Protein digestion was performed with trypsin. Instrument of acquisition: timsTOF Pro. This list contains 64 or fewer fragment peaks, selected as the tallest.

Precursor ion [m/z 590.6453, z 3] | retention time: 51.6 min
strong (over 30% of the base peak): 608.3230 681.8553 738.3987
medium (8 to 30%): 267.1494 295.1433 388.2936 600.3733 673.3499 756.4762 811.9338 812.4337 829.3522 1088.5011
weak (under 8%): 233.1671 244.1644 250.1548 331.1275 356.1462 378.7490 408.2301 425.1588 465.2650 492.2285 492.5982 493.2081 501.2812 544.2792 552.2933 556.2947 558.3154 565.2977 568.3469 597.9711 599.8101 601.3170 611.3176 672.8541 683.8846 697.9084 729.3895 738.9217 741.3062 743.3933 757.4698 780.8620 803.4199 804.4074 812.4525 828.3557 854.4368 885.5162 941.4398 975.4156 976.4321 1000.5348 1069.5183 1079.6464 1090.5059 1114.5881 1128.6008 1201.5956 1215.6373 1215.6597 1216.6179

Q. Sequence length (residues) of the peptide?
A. 14 amino acid residues.

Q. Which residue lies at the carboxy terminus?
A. K = lysine.

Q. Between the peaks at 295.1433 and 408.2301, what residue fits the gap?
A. Gap of 113.0868 observed, consistent with residue mass 113.0841 for leucine or isoleucine (L/I).

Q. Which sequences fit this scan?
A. FFLFSQDERPDIKK - 0.99

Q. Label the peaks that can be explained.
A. 267.1494 a2; 295.1433 b2; 331.1275 SQD internal; 388.2936 y3; 408.2301 b3; 492.5982 y12^3; 556.2947 y9-17^2; 599.8101 y10-17^2; 600.3733 y5; 608.3230 y10^2; 672.8541 y11-18^2; 673.3499 y11-17^2; 681.8553 y11^2; 729.3895 y12-18^2; 738.3987 y12^2; 756.4762 y6; 811.9338 y13^2; 812.4337 y13^2 iso1; 885.5162 y7; 1128.6008 y9; 1215.6373 y10